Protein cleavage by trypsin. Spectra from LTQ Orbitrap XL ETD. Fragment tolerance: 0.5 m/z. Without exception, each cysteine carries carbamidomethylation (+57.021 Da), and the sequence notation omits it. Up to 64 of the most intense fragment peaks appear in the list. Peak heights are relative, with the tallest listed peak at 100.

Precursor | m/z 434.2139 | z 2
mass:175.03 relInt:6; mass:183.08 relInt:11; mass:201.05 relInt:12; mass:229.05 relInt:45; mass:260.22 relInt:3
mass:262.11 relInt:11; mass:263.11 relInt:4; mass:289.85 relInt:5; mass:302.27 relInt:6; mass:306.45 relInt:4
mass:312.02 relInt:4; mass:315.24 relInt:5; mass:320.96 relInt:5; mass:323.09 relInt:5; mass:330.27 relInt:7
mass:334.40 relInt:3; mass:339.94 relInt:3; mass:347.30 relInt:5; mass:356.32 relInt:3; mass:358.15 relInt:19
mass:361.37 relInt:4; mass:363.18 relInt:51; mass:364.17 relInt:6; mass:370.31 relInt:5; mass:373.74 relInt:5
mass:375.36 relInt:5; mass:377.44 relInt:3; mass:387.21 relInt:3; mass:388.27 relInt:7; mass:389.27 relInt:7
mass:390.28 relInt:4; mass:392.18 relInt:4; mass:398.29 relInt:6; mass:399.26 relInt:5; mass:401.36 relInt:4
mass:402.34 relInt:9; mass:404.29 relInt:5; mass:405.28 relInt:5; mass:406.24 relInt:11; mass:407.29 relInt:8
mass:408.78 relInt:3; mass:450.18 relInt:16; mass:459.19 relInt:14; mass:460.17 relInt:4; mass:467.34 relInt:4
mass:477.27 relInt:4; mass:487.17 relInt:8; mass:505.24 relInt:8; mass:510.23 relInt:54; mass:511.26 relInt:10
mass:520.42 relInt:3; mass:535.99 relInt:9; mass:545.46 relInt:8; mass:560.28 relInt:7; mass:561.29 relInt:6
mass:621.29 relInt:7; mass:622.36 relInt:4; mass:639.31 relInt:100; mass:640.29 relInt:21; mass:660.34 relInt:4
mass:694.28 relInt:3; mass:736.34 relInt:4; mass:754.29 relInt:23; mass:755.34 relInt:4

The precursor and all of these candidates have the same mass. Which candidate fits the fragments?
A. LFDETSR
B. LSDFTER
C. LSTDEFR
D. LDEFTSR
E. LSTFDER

Candidate D. Ion types: b and y; matched: 6 for A, 6 for B, 6 for C, 10 for D and 6 for E.

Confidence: very strong
Peak identities:
y1: 175.03
y2: 262.11
y3: 363.18
y4: 510.23
y5: 639.31
y6: 754.29
b2: 229.05
b3: 358.15
b4: 505.24
y5-H2O: 621.29
y6-H2O: 736.34
b4-H2O: 487.17
a2: 201.05
y3 isotope: 364.17
y4 isotope: 511.26
y5-H2O isotope: 622.36
y5 isotope: 640.29
y6 isotope: 755.34